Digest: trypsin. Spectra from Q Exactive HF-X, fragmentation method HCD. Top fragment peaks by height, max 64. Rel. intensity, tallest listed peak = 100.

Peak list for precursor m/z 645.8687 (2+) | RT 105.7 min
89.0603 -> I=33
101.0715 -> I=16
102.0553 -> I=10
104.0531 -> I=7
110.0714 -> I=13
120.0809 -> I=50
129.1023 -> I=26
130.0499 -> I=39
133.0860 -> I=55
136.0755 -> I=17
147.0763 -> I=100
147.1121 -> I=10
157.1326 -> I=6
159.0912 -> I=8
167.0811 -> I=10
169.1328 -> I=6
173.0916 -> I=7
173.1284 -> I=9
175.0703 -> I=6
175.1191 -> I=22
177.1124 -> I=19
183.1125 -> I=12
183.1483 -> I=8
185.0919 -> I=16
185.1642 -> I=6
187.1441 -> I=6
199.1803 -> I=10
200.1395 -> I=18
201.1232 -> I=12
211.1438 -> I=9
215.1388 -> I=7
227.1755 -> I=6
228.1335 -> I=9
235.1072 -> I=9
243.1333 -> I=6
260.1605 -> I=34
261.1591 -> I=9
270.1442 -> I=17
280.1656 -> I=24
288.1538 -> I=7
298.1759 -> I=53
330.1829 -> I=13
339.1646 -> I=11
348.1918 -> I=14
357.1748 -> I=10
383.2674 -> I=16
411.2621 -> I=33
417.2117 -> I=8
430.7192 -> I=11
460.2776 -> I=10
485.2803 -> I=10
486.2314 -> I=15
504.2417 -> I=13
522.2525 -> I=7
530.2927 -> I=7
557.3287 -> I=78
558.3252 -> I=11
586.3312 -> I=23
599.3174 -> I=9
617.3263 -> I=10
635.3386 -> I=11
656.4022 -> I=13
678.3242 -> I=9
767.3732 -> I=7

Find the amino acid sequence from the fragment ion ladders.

The precursor has m/z 645.8687 and charge 2+, which gives a neutral mass of 1289.723 Da.

y-ion ladder, read starting at the C-terminus, from H2O plus a proton (19.018):
y1 147.0763: +128.0585 = Q
y2 260.1605: +113.0842 = L/I
y4 460.2776: +200.1171 = a gap (could be L/I + S, or T + V, in either order)
y5 557.3287: +97.0511 = P
y6 656.4022: +99.0735 = V
MH+ - last y ion: 634.33 = an unresolved gap

The b series is read from the N-terminus and starts from a proton (1.007):
b2 175.0703: +174.0630 = a gap (could be A + C, or S + S, in either order)
b3 288.1538: +113.0835 = L/I
b5 522.2525: +234.0987 = a gap (could be A + Y, or F + S, or H + P, in either order)
b6 635.3386: +113.0861 = L/I

Together the steps give {174.0630}L{234.0987}LVP{200.1171}LQ, with each open stretch written as its mass. I and L are not distinguished.

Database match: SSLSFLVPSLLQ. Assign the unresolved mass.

174.0630: SS, 174.064 by calculation
234.0987: SF, 234.100 by calculation
200.1171: SL, 200.116 by calculation
Total: 1289.723 Da calculated, 1289.723 Da from the precursor.

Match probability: 99%
Peak assignments: Imm-Q at 101.0715, Imm-F at 120.0809, y_1-17 at 130.0499, y_1 at 147.0763, b_2 at 175.0703, y_2-17 at 243.1333, y_2 at 260.1605, b_3-18 at 270.1442, PSL-18 internal at 280.1656, b_3 at 288.1538, PSL internal at 298.1759, LSF-18 internal at 330.1829, LSF internal at 348.1918, b_4-18 at 357.1748, PSLL internal at 411.2621, y_4 at 460.2776, b_5-18 at 504.2417, b_5 at 522.2525, y_5 at 557.3287, b_6-18 at 617.3263, b_6 at 635.3386, y_6 at 656.4022